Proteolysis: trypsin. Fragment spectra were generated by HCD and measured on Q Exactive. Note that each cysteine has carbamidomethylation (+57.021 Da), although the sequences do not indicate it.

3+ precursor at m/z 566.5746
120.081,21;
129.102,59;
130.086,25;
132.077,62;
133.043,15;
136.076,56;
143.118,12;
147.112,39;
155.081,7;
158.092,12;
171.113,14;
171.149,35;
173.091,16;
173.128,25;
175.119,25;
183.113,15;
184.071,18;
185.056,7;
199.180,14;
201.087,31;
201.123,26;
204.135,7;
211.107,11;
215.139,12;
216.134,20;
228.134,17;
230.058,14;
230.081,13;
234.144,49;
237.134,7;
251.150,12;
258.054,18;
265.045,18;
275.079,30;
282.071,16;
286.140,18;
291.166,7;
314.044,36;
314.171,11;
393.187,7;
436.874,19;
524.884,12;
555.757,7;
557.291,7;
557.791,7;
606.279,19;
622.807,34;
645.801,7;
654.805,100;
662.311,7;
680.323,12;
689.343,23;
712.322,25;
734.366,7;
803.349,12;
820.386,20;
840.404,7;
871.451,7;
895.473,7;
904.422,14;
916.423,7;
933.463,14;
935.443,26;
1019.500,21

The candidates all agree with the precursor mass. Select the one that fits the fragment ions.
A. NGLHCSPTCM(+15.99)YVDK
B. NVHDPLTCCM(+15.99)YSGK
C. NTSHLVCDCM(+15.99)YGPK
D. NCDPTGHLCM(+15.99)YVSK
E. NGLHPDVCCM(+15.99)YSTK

Selected: D, NCDPTGHLCM(+15.99)YVSK. Per candidate, the matched b and y ions number 1 for A, 3 for B, 1 for C, 9 for D and 1 for E.

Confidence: confident, 99%
Annotation:
* 129.10 = y1-H2O
* 130.09 = y1-NH3
* 133.04 = imm. C(cam)
* 136.08 = imm. Y
* 147.11 = y1
* 216.13 = y2-H2O
* 234.14 = y2
* 258.05 = b2-NH3
* 275.08 = b2
* 393.19 = PTGH internal
* 436.87 = y11^3+
* 555.76 = y9^2+
* 606.28 = y10^2+
* 622.81 = y11-CH4SO^2+
* 645.80 = y11-H2O^2+
* 654.81 = y11^2+
* 680.32 = y12-CH4SO^2+
* 712.32 = y12^2+
* 803.35 = y6
* 916.42 = y7